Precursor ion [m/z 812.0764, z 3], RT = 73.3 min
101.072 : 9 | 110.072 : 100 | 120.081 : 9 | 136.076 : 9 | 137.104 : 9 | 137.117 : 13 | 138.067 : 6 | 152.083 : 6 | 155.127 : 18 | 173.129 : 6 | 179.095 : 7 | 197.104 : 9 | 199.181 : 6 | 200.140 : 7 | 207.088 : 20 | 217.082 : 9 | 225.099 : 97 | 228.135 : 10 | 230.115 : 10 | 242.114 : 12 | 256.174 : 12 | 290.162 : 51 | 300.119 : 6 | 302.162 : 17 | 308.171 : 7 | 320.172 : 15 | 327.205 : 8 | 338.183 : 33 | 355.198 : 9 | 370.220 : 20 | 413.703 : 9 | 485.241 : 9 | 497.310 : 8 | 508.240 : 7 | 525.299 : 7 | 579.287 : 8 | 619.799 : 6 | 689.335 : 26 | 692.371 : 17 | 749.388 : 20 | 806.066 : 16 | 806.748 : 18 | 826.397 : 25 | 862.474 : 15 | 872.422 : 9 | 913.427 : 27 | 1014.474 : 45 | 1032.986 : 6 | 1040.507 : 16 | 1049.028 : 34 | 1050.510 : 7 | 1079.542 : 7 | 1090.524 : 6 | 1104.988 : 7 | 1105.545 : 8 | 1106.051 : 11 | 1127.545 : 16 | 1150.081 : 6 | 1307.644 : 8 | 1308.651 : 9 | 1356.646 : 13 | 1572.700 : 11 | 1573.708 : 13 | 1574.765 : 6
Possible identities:
1. HSLPSGLGLSETQITSHGFDNTK[+8.0142], 0.99
Molecular formula: C98[13C]6H164N28[15N]2O37
Monoisotopic mass: 2433.2016 Da
Mass error: +2.4 ppm
Explained intensity: 75%
Cleavages seen: 16 of 22
Protein match: Arfaptin-1 (ARFIP1, P53367)
Taxon: Homo sapiens
Neutral mass: 2433.207 Da
Stretches of unproven order: H1-S2, P4-G6, S10-E11, T12-Q13, G18-F19
Annotated peaks: 101.072 [imm(Q)] | 110.072 [imm(H)] | 120.081 [imm(F)] | 137.117 [y1-H2O] | 155.127 [y1] | 197.104 [a2] | 207.088 [b2-H2O] | 217.082 [SE internal] | 225.099 [b2] | 228.135 [GLG internal] | 230.115 [TQ internal] | 242.114 [PSG internal] | 256.174 [y2] | 320.172 [b3-H2O] | 338.183 [b3] | 355.198 [LPSG internal] | 370.220 [y3] | 413.703 [y7 2+] | 485.241 [y4] | 525.299 [PSGLGL internal] | 579.287 [b6] | 619.799 [y11-NH3 2+] | 689.335 [y6] | 692.371 [b7] | 749.388 [b8] | 806.066 [precursor-H2O 3+] | 826.397 [y7] | 862.474 [b9] | 913.427 [y8] | 1014.474 [y9] | 1032.986 [b20 2+] | 1040.507 [y20-NH3 2+] | 1049.028 [y20 2+] | 1105.545 [y21 2+] | 1106.051 [y21 2+ M+1] | 1127.545 [y10] | 1307.644 [b13] | 1308.651 [b13 M+1] | 1356.646 [y12]

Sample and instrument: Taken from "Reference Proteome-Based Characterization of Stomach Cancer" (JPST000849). Organism of origin: Homo sapiens. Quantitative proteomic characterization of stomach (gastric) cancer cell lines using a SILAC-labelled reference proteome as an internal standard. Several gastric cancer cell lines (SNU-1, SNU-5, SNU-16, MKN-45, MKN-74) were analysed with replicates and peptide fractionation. Conditions of this sample: strain: SNU-16; material: cells; health: stomach cancer; fraction: fraction 6. Enzyme: trypsin. The instrument in this experiment was Q Exactive; ions were fragmented by HCD.